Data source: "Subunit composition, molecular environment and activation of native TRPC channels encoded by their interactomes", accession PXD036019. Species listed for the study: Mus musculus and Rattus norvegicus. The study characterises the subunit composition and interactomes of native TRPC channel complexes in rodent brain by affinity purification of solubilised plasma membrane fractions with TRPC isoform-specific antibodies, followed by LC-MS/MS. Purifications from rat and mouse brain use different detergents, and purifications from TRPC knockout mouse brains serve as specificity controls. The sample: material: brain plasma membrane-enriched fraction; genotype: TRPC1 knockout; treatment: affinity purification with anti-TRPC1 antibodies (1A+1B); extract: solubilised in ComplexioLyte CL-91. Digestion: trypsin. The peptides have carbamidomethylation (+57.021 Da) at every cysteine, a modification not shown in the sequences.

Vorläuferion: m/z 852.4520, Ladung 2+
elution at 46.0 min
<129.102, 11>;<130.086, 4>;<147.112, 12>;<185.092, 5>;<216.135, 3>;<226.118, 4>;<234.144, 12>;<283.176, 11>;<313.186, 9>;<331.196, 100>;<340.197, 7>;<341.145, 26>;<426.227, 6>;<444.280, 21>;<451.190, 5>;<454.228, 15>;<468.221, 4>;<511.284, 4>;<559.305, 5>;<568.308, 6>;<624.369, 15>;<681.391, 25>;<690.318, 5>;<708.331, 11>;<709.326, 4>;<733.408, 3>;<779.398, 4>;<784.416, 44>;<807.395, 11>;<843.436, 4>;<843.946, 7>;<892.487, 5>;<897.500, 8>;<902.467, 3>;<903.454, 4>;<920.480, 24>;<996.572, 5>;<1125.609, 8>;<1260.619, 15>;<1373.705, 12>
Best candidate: [-17.0265]-QQGPGKEVIPQDIPSK, firm, 99%
PTMs: cyclisation to pyroglutamate on the N-terminus | Formula: C75H122N20O25 | Calculated monoisotopic mass: 1702.8890 Da | Precursor mass error: +0.3 ppm | Share of listed intensity explained: 91% | Bond coverage: 10 of 15 | From protein: Protein piccolo (Pclo, Q9QYX7) | Location: 219-234 | Species: Mus musculus
Peak assignments: 129.102: y(1)-H2O | 130.086: y(1)-NH3 | 147.112: y(1) | 185.092: internal PS | 216.135: y(2)-H2O | 226.118: internal PQ | 234.144: y(2) | 283.176: internal PGK | 313.186: y(3)-H2O | 331.196: y(3) | 340.197: internal GPGK | 341.145: internal PQD | 444.280: y(4) | 451.190: b(5) | 454.228: internal IPQD | 511.284: internal PGKEV | 559.305: y(5) | 624.369: internal PGKEVI | 690.318: b(7)-H2O | 708.331: b(7) | 709.326: b(7) isotope | 779.398: b(15)++ | 784.416: y(7) | 807.395: b(8) | 843.436: prec-H2O++ | 843.946: prec-H2O++ isotope | 892.487: a(9) | 897.500: y(8) | 902.467: b(9)-H2O | 903.454: b(9)-NH3 | 920.480: b(9) | 996.572: y(9) | 1125.609: y(10) | 1260.619: b(12) | 1373.705: b(13)